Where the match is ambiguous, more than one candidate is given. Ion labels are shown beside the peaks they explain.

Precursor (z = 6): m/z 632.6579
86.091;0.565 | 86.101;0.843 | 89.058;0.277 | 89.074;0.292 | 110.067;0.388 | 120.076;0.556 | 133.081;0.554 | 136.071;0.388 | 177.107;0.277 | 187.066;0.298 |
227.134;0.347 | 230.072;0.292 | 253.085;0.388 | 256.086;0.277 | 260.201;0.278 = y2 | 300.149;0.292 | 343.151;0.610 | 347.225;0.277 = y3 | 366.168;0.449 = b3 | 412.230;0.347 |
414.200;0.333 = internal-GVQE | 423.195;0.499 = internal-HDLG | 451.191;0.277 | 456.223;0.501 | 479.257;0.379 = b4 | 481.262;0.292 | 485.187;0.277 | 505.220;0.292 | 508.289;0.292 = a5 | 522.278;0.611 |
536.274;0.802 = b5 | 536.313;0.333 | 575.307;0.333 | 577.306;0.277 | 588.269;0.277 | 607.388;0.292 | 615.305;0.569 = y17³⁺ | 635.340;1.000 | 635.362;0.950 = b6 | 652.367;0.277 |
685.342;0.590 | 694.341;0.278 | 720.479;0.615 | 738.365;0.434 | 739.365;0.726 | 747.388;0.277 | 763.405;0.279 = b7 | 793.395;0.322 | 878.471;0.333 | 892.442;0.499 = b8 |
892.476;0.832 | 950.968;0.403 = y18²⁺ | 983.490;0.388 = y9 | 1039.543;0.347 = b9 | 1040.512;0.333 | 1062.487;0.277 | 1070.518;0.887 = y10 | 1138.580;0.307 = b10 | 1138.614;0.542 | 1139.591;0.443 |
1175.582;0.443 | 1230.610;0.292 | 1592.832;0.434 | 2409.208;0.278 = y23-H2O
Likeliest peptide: IHDLGVQEFVIINDLALGHDASIIHSFSADSESLK
Chance of being right: 0.90
PTMs: none
Elemental formula: C169H264N44O55
Monoisotopic mass: 3789.9214 Da
Matched intensity: 30%
Bonds covered: 14 of 34
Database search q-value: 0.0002
Neutral mass: 3789.904 Da
Order not shown by the fragments: I1-D3, I11-L17, H19-H25, F27-E32, L34-K35

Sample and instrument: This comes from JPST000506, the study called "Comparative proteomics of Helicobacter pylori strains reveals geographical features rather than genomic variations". Experimental condition: organism: Helicobacter pylori. The proteins had been digested by trypsin.